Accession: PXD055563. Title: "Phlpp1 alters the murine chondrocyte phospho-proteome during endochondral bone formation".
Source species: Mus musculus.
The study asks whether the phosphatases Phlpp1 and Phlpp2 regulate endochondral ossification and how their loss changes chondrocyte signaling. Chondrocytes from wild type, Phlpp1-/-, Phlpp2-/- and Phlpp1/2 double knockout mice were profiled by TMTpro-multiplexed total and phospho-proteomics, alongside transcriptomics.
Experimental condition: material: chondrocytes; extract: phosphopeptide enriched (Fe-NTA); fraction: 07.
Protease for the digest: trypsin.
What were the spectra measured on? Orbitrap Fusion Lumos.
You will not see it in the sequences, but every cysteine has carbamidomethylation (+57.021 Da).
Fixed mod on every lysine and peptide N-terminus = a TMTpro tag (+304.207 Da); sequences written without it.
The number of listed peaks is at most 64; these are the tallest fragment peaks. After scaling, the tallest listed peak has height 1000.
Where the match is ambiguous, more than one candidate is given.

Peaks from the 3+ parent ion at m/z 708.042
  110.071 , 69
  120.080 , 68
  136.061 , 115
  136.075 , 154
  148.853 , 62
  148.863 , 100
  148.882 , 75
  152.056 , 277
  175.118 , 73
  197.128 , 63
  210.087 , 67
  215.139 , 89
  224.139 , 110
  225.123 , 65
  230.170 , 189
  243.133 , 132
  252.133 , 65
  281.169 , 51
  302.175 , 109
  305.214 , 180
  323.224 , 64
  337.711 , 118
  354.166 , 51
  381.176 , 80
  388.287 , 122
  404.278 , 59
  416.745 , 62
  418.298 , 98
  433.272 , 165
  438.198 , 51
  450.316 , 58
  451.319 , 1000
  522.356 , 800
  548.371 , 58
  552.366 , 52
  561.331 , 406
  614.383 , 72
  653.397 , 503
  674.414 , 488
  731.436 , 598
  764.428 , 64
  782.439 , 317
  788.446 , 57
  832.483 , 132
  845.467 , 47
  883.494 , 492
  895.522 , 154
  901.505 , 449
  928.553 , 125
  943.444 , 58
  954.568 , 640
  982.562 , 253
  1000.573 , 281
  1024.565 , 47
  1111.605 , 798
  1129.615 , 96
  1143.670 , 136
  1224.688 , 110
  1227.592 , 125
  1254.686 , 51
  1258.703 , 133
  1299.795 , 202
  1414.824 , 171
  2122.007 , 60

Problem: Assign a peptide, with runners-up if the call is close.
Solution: {"QQLGTS[+79.9663]VELEMAK": "99%"}

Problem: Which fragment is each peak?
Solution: 215.14 int. EL-CO; 225.12 int. EL-H2O; 243.13 int. EL; 305.21 cleaved tag; 433.27 b1; 451.32 y1; 522.36 y2; 561.33 b2; 653.40 y3; 674.41 b3; 731.44 b4; 764.43 y4-H2O; 782.44 y4; 832.48 b5; 895.52 y5; 901.51 b6-H3PO4; 1000.57 b7-H3PO4; 1024.57 y6; 1129.62 b8-H3PO4; 1227.59 b8